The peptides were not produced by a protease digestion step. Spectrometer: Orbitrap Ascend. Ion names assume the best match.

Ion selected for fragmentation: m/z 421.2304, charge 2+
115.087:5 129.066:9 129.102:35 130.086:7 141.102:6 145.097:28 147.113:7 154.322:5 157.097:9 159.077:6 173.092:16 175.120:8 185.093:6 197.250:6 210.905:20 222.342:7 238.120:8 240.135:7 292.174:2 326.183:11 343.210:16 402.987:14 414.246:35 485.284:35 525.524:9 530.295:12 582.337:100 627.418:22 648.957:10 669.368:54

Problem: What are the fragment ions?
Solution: y1+ (175.12), y3+ (343.21), y4+ (414.25), y5+ (485.28), y6+ (582.34), y7+ (669.37), b2+ (173.09), y3-NH3+ (326.18), a2+ (145.10), int. SP-CO (157.10), int. AS (159.08), int. SP (185.09), int. PAA (240.14)

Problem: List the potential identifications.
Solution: TASPAAPAR
Match confidence: secure